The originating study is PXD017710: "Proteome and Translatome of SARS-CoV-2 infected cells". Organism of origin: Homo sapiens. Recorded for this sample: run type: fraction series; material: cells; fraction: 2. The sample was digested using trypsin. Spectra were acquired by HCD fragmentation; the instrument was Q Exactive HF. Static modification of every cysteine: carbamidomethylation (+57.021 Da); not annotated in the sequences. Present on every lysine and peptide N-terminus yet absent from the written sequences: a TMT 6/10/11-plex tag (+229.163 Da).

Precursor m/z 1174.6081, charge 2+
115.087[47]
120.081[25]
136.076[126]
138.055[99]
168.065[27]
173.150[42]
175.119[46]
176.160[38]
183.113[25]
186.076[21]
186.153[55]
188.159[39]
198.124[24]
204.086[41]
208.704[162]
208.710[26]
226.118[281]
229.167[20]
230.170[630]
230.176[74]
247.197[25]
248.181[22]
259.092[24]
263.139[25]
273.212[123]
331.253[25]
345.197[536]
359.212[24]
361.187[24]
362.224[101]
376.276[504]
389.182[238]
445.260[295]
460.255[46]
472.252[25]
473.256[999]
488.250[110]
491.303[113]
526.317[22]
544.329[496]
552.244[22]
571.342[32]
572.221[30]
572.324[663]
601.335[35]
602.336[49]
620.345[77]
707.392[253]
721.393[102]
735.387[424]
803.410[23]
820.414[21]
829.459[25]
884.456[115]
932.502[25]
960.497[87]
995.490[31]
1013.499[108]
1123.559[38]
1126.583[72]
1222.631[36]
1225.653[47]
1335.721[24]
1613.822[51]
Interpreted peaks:
- 376.28: y1 +K
- 491.30: y2 +D
- 620.35: y3 +E
- 721.39: y4 +T
- 884.46: y5 +Y
- 1013.50: y6 +E
- 1126.58: y7 +I
- 1225.65: y8 +V
- 1613.82: y11 +PQY
- 345.20: b1 +D
- 473.26: b2 +Q
- 572.32: b3 +V
- 735.39: b4 +Y
- 960.50: b6 +PQ
- 1123.56: b7 +Y
- 1222.63: b8 +V
- 1335.72: b9 +I
- 602.34: y3-H2O
- 995.49: y6-H2O
- 445.26: a2
- 544.33: a3
- 707.39: a4
- 932.50: a6
- 198.12: internal-PQ-CO
- 226.12: internal-PQ
- 263.14: internal-VY
- 389.18: internal-YPQ
- 488.25: internal-QVYP
- 552.24: internal-YPQY
- 601.34: internal-PQYVI
- 136.08: imm. Y
- 230.17: whole tag
Sequences that fit: {"DQVYPQYVIEYTEDK": "99%"}
PTMs: only the fixed ones
Mass error: +1.2 ppm
Share of listed intensity explained: 83%
Bonds covered: 13 of 14
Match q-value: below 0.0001
Protein match: Zinc finger CCCH-type antiviral protein 1 (ZC3HAV1, Q7Z2W4)
Residues: 883-897
Order not shown by the fragments: P5-Q6